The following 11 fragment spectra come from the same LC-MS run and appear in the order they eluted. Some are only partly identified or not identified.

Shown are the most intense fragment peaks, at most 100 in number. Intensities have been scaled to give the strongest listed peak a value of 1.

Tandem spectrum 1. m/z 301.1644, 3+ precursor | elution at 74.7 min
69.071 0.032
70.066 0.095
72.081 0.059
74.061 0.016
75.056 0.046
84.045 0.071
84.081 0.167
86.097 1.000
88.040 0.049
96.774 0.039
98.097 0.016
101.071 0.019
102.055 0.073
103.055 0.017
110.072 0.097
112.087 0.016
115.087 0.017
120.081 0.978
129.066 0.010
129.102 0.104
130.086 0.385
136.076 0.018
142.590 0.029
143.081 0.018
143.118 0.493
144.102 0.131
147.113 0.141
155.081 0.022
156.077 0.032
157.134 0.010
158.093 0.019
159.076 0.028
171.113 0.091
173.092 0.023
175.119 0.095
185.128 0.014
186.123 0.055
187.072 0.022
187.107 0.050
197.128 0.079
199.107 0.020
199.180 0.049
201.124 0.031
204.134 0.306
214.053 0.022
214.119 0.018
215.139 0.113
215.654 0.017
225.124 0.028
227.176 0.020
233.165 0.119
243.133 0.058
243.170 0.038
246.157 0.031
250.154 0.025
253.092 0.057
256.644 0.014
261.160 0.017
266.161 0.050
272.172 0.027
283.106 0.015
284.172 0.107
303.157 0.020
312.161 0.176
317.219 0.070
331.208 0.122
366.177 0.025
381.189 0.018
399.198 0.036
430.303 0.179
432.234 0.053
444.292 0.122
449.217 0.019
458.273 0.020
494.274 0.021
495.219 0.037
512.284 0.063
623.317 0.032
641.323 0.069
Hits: {"FIELN(+0.98)HK": 0.98}
Peak labels: 74.06 (y1++), 84.05 (immonium E-H2O), 84.08 (immonium K-NH3), 86.10 (immonium L/I), 102.06 (immonium E), 110.07 (immonium H), 120.08 (immonium F), 129.10 (y1-H2O), 130.09 (y1-NH3), 142.59 (y2++), 147.11 (y1), 215.14 (internal IE-CO), 225.12 (internal IE-H2O), 233.17 (a2), 243.13 (internal IE), 253.09 (internal N(+0.98)H), 256.64 (y4++), 261.16 (b2), 266.16 (y2-H2O), 284.17 (y2), 312.16 (y5-H2O++), 366.18 (internal LN(+0.98)H), 381.19 (y3-H2O), 399.20 (y3), 494.27 (y4-H2O), 495.22 (internal ELN(+0.98)H), 512.28 (y4), 623.32 (y5-H2O), 641.32 (y5)

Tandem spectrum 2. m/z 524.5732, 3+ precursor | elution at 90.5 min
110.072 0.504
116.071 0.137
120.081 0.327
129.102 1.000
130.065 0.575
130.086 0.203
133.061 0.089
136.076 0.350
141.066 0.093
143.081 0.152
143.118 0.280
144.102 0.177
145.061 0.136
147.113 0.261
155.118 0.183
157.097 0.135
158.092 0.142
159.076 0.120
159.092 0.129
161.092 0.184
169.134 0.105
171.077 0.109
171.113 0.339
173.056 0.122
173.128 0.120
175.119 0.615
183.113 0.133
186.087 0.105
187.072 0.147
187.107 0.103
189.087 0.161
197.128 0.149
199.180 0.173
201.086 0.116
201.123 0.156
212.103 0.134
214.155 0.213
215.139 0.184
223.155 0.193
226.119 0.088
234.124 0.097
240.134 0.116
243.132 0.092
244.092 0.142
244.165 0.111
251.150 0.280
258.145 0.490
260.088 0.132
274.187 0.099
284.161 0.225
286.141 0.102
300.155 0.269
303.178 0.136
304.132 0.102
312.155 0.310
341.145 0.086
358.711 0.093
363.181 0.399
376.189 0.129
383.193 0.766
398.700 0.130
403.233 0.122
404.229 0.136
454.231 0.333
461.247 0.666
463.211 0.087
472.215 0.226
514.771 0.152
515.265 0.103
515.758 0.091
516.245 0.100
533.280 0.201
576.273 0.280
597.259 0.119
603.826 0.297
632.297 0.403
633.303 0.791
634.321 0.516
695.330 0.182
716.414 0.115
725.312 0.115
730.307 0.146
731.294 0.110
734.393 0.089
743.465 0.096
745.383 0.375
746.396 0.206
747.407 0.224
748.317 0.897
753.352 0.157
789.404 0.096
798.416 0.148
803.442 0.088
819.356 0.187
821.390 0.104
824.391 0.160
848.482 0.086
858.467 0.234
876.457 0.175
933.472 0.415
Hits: {"GVLHC(+57.02)WAN(+0.98)GDGTQR": 0.90}
Peak labels: 110.07 (immonium H), 129.10 (a2), 157.10 (b2), 158.09 (y1-NH3), 159.09 (immonium W), 175.12 (y1), 244.09 (internal AN(+0.98)G), 303.18 (y2), 404.23 (y3), 461.25 (y4), 576.27 (y5), 597.26 (internal LHC(+57.02)W), 633.30 (y6), 730.31 (y7-H2O), 731.29 (y7-NH3), 748.32 (y7), 753.35 (b6), 819.36 (y8), 824.39 (b7)

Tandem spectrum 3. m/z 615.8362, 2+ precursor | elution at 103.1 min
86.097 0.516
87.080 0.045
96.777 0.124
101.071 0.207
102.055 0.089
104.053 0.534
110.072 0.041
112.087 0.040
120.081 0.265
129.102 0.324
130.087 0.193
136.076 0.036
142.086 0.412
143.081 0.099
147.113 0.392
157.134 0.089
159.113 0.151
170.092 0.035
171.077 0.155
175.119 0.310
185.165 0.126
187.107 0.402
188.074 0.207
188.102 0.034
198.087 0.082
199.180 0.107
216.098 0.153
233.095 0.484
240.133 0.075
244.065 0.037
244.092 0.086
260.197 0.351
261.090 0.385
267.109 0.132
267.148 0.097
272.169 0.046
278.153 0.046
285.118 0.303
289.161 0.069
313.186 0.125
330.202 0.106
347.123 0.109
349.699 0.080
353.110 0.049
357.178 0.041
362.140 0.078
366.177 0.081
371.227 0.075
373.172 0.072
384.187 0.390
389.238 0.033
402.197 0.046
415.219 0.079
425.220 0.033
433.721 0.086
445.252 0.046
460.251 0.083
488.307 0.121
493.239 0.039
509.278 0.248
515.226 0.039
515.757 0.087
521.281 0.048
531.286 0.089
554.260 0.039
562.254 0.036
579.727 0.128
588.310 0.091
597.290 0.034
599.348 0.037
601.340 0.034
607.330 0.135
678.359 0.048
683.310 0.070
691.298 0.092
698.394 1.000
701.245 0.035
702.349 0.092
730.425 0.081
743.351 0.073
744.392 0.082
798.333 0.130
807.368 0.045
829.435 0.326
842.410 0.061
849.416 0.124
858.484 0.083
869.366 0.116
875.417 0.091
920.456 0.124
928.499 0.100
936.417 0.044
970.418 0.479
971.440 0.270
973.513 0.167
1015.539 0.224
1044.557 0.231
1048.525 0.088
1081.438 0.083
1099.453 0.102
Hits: {"K(+58.01)ADQLEVELK": 0.75, "something else": 0.25}
Peak labels: 86.10 (immonium L/I), 101.07 (immonium Q), 102.06 (immonium E), 129.10 (y1-H2O), 130.09 (y1-NH3), 147.11 (y1), 159.11 (a1), 240.13 (b2-H2O), 260.20 (y2), 371.23 (y3-H2O), 373.17 (b3), 389.24 (y3), 488.31 (y4), 597.29 (b5-NH3), 599.35 (y5-H2O), 607.33 (prec-NH3++), 730.43 (y6), 743.35 (b6), 842.41 (b7), 858.48 (y7), 973.51 (y8), 1044.56 (y9)

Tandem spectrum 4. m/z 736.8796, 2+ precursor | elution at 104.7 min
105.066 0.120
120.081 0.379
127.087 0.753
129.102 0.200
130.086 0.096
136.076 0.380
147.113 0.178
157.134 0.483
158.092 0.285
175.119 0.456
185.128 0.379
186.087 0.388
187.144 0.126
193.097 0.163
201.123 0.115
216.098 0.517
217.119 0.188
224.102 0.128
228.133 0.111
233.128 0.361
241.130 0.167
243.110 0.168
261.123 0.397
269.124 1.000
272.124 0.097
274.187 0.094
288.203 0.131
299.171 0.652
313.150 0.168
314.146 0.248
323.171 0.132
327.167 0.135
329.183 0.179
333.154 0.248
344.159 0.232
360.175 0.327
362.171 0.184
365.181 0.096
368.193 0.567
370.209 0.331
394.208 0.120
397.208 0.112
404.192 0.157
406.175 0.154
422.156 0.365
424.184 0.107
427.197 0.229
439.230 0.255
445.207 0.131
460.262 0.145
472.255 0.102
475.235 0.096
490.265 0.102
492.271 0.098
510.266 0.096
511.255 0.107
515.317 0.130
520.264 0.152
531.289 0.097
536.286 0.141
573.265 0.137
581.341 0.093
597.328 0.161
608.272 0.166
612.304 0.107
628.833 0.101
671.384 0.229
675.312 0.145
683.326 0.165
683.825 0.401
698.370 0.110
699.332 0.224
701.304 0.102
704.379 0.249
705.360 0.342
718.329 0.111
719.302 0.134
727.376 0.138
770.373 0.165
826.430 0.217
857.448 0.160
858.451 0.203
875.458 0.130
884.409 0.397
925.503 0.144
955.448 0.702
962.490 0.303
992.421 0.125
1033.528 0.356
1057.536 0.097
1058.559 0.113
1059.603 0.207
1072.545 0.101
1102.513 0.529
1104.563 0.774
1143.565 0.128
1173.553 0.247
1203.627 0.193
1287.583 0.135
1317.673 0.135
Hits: {"SQLAM(+15.99)VQTHWVR picked at isotope +1": 0.90}
Peak labels: 158.09 (y1-NH3), 175.12 (y1), 216.10 (b2), 274.19 (y2), 329.18 (b3), 460.26 (y3), 597.33 (y4), 628.83 (y10++), 698.37 (y5), 704.38 (prec-CH4SO++), 727.38 (prec-H2O++), 826.43 (y6), 925.50 (y7), 1072.55 (y8), 1143.57 (y9)

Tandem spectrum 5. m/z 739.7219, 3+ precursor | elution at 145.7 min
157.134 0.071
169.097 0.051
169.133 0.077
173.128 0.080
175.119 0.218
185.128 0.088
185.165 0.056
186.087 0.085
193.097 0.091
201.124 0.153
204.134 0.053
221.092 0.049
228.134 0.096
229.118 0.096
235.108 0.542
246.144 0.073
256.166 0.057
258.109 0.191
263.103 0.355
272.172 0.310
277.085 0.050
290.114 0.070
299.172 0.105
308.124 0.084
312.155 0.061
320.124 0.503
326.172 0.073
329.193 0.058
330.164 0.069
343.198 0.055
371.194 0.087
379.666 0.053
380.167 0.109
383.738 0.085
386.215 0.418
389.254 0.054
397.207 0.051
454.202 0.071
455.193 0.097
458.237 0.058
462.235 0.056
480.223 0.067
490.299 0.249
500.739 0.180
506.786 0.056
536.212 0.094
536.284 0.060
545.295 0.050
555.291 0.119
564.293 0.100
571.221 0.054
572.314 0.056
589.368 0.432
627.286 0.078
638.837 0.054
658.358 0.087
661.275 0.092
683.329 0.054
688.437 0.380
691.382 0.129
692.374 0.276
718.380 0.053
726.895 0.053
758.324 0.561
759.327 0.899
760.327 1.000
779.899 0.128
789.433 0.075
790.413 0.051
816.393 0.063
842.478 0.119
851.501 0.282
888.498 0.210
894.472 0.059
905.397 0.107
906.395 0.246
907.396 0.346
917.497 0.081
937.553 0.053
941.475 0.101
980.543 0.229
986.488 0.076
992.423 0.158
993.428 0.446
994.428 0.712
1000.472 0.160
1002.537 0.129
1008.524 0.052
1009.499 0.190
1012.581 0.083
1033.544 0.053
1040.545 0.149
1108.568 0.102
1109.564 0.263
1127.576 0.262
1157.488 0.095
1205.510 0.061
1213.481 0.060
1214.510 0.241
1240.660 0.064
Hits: {"VLLHNDPVNTM(+15.99)DYVVTTLR picked at isotope +1": 0.99}
Peak labels: 175.12 (y1), 185.17 (a2), 386.22 (b7-H2O++), 389.25 (y3), 490.30 (y4), 589.37 (y5), 683.33 (b12++), 688.44 (y6), 692.37 (b6), 789.43 (b7), 851.50 (y7), 888.50 (b8), 1002.54 (b9), 1108.57 (prec++)

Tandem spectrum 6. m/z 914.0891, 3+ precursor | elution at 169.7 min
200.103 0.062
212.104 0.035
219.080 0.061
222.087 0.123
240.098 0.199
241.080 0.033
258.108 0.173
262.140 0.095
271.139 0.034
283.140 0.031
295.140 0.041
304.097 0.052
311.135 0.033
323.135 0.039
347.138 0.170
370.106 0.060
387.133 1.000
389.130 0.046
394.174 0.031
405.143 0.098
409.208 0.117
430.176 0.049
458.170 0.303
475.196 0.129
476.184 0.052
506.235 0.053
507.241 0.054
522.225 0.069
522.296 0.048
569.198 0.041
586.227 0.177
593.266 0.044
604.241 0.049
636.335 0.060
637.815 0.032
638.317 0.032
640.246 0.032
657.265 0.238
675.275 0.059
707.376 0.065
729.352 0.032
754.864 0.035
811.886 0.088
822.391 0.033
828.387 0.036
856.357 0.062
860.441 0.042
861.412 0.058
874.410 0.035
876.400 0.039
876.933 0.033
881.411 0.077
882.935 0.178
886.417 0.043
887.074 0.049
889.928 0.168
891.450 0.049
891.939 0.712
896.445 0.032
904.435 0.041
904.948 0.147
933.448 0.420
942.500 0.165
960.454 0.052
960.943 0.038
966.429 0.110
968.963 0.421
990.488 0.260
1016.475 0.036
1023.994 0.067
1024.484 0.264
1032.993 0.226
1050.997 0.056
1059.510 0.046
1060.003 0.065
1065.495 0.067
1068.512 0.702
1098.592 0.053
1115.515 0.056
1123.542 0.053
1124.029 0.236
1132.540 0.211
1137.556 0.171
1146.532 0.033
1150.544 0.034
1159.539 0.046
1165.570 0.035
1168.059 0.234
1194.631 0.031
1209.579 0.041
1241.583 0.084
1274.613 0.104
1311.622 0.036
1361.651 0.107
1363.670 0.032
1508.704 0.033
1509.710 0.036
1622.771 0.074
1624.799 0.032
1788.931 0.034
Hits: {"EAM(+15.99)AEALAKGENFSHFGPEANLFDK picked at isotope +1": 0.90}
Peak labels: 262.14 (y2), 409.21 (y3), 522.30 (y4), 636.34 (y5), 637.82 (y11++), 638.32 (y11++ isotope), 707.38 (y6), 754.86 (y13++), 811.89 (y14++), 876.40 (y15++), 960.45 (y17-NH3++), 968.96 (y17++), 990.49 (y9), 1137.56 (y10), 1274.61 (y11), 1361.65 (y12), 1508.70 (y13), 1509.71 (y13 isotope), 1622.77 (y14)

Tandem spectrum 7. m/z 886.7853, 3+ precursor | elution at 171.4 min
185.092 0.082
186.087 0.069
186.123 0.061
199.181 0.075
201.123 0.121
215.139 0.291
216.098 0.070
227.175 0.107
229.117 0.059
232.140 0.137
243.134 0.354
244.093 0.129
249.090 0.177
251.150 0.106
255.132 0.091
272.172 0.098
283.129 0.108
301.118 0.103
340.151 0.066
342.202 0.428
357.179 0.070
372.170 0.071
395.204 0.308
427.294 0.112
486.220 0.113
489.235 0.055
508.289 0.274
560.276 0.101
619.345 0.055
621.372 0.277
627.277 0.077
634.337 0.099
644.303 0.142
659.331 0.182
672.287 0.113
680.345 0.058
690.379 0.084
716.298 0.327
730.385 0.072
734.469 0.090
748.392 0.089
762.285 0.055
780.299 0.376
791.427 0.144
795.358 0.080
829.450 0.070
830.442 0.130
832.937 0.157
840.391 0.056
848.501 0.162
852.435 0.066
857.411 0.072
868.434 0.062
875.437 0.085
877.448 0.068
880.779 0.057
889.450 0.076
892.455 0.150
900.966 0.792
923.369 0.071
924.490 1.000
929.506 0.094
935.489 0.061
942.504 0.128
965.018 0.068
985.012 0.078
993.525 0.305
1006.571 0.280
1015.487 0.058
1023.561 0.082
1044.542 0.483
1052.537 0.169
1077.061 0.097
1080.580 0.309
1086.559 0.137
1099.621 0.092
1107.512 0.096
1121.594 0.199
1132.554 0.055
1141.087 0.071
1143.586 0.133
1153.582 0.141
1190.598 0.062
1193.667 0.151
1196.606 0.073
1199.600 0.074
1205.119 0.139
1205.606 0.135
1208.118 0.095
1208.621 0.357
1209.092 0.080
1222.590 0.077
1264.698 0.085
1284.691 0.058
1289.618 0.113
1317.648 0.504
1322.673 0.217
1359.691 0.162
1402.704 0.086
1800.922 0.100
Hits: {"LEENWGKPPGNLNSDGTNLLIYGR picked at isotope +1": 0.99}
Peak labels: 186.12 (internal GK), 199.18 (internal LL-CO), 215.14 (a2), 216.10 (internal TN), 227.18 (internal LL), 232.14 (y2), 243.13 (b2), 244.09 (internal EN), 395.20 (y3), 486.22 (b4), 508.29 (y4), 621.37 (y5), 659.33 (b12-H2O++), 840.39 (b7-NH3), 848.50 (y7), 852.44 (y16++), 857.41 (b7), 880.78 (prec-NH3+++), 892.46 (y17-NH3++), 900.97 (y17++), 965.02 (y18++), 985.01 (y19-NH3++), 993.53 (y19++), 1006.57 (y9), 1086.56 (y20++), 1121.59 (y10), 1143.59 (y21++), 1199.60 (y22-NH3++), 1208.12 (y22++), 1208.62 (y11), 1222.59 (b11), 1317.65 (b12-H2O), 1322.67 (y12), 1800.92 (y17)

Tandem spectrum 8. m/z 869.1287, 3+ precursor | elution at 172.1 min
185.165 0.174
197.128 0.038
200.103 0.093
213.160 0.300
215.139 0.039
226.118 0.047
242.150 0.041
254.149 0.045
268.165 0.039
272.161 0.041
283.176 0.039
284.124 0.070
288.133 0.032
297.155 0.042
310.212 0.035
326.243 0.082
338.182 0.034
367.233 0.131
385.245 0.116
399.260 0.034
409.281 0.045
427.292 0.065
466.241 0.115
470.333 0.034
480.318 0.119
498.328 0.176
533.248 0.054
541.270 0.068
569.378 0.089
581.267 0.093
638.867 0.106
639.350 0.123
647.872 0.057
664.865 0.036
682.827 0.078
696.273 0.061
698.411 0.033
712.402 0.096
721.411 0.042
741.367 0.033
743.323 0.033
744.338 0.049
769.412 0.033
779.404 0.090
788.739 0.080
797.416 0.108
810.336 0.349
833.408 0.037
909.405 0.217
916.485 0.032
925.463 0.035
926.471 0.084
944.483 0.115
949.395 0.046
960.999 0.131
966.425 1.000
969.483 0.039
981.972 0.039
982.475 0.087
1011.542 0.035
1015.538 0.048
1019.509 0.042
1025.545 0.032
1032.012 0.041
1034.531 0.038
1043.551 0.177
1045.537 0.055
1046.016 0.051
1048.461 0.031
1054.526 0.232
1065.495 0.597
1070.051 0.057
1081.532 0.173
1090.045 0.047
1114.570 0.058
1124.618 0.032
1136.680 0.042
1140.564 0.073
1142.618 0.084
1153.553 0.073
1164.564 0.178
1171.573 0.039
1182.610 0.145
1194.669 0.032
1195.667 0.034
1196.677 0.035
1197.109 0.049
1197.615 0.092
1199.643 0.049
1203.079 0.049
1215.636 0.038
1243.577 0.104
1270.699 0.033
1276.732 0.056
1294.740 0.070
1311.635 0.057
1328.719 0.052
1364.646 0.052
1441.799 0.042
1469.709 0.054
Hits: no peptide assigned

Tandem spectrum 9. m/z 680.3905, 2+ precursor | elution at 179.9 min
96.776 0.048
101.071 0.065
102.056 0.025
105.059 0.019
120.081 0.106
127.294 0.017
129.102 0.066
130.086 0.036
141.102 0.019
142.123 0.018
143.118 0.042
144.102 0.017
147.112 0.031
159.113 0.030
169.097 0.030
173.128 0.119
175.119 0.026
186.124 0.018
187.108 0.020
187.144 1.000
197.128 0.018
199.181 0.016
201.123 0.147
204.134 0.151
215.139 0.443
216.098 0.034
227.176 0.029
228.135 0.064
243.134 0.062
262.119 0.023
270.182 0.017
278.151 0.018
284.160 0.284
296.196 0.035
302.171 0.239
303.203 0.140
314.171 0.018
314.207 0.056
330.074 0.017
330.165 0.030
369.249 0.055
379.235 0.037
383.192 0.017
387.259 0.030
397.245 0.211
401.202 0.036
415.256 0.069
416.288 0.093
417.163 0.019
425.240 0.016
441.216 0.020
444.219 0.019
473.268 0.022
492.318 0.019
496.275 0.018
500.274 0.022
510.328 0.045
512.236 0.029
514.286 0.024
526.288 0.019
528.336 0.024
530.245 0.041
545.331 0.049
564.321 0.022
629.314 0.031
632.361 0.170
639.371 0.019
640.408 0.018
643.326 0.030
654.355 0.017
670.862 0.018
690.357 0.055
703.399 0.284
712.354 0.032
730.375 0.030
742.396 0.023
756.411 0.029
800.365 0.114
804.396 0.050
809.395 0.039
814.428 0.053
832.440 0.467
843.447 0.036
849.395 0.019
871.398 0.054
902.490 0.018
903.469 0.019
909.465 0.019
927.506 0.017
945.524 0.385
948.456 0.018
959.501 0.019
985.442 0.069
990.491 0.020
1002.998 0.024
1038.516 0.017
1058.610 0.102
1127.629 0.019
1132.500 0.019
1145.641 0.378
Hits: no peptide assigned

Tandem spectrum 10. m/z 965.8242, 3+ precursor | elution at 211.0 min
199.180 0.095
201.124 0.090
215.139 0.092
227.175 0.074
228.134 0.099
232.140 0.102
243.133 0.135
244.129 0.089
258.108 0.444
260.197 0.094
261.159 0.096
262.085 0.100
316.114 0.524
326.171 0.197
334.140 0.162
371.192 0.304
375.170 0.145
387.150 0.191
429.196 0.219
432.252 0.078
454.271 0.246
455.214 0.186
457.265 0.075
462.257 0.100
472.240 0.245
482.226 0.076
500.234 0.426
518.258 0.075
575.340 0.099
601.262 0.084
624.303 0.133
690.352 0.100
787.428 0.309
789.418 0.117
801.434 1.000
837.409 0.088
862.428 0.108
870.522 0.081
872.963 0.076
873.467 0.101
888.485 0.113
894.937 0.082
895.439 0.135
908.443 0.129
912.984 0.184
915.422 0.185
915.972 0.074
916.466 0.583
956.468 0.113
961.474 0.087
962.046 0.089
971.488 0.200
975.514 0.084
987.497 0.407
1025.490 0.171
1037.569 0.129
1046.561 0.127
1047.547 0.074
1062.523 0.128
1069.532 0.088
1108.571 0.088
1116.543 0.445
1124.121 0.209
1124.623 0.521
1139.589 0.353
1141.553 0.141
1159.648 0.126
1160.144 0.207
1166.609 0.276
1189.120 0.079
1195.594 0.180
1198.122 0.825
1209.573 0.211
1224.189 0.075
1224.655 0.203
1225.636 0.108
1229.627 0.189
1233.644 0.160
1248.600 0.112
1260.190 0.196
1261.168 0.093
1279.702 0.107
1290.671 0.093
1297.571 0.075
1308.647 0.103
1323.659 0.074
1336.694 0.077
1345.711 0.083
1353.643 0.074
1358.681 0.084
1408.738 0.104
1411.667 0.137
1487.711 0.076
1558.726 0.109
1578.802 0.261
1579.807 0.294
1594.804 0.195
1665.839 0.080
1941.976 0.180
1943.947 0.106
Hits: {"GEGLKPLEQ(+0.98)PPLFEEIEADPELSDLK picked at isotope +1": 0.90}
Peak labels: 260.20 (y2), 316.11 (internal EAD), 429.20 (internal IEAD), 455.21 (internal DPEL), 462.26 (y4), 575.34 (y5), 801.43 (y7), 916.47 (y8), 971.49 (y17++), 987.50 (y9), 1116.54 (y10), 1229.63 (y11), 1358.68 (y12), 1487.71 (y13), 1665.84 (b15), 1941.98 (y17)

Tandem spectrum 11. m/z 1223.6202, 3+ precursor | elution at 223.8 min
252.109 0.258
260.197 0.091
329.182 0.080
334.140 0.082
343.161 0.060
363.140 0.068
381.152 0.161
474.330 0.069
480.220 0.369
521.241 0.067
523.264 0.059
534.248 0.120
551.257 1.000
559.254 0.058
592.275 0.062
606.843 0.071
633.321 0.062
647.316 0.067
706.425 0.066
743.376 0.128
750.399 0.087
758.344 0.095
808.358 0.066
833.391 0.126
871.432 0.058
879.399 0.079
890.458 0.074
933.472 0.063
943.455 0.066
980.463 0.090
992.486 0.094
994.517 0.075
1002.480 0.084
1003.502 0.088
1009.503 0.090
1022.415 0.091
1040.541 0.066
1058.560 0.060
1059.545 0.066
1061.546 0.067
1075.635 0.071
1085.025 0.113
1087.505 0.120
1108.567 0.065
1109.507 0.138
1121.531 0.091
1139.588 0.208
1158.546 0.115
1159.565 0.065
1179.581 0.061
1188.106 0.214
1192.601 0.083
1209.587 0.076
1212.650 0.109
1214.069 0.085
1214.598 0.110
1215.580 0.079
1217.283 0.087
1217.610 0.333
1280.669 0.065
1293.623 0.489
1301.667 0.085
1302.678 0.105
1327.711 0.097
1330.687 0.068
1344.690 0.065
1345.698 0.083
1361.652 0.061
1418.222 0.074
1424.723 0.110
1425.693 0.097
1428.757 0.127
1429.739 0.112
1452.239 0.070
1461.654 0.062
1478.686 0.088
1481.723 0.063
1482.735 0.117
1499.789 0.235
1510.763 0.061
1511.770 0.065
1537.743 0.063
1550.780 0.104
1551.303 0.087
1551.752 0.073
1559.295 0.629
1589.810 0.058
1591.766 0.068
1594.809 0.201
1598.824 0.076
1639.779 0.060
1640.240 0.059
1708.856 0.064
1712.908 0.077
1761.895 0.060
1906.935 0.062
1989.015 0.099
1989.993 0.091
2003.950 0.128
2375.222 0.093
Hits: {"HNEVAPGQFEIAPFFEAANVASDHQQLLM(+15.99)TVLK picked at isotope +1": 0.85, "something else": 0.15}
Peak labels: 252.11 (b2), 260.20 (y2), 343.16 (internal NEV), 363.14 (b3-H2O), 381.15 (b3), 480.22 (b4), 521.24 (internal PFFE), 523.26 (a5), 551.26 (b5), 559.25 (internal PGQFE), 592.28 (internal PFFEA), 647.32 (b12++), 750.40 (y13++), 833.39 (b8), 980.46 (b9), 1085.03 (b20++), 1109.51 (b10), 1139.59 (y20++), 1188.11 (y21++), 1217.28 (prec-H2O+++), 1217.61 (prec-NH3+++), 1293.62 (b12), 1344.69 (y24++), 1418.22 (y25++), 1428.76 (y12), 1499.79 (y13), 1510.76 (y27++), 1537.74 (b14), 1550.78 (y28-NH3++), 1559.30 (y28++), 1594.81 (y29++), 1708.86 (y31++), 1712.91 (y15), 2375.22 (y21)

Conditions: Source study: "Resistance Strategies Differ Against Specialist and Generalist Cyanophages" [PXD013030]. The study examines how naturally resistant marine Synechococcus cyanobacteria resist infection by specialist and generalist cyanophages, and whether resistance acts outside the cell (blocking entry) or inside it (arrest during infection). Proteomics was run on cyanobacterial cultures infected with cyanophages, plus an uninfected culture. Recorded for this sample: organism: Synechococcus; treatment: cyanophage infection. Proteolysis was carried out with trypsin. Which instrument and fragmentation? Q Exactive and HCD.